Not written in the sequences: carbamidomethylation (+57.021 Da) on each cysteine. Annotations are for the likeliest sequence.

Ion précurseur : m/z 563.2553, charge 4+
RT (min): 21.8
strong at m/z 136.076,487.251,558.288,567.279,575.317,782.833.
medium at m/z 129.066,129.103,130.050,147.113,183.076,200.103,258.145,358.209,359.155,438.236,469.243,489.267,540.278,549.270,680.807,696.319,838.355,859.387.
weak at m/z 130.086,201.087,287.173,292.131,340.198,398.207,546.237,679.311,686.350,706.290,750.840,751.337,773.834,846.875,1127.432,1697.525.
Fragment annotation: y(1) +K = 147.11, y(3) +YQ = 438.24, y(4) +E = 567.28, y(5) +E = 696.32, y(6) +Y = 859.39, y(10)++ = 680.81, y(12)++ +GM(ox) = 782.83, b(3) +KSA = 287.17, b(4) +A = 358.21, b(5) +E = 487.25, b(6) +A = 558.29, b(7) +Q = 686.35, y(1)-H2O = 129.10, y(1)-NH3 = 130.09, y(2)-NH3 = 258.15, y(4)-H2O = 549.27, y(12)-CH4SO++ = 750.84, y(12)-H2O++ = 773.83, y(13)-NH3++ = 838.36, b(4)-H2O = 340.20, b(5)-H2O = 469.24, b(6)-H2O = 540.28, int(AE-H2O) = 183.08, int(AQ) = 200.10, int(AE) = 201.09, int(YQ) = 292.13, int(SAAE) = 359.16, imm(Y) = 136.08, y(12)-CH4SO++ iso1 = 751.34
Candidates, best first: {"KSAAEAQGM(ox)SREEYEEYQK": 0.99}
Mods: oxidation on M9; Mass error: +0.6 ppm; Explained intensity: 83%; Bond coverage: 11 of 18; Protein: Complexin-3 (CPLX3, Q8WVH0); Location: 31-49; Order not shown by the fragments: K1-A3, G8-M9, S10-E13, Y17-Q18

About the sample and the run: Sample species: Homo sapiens. The spectra were recorded with HCD fragmentation.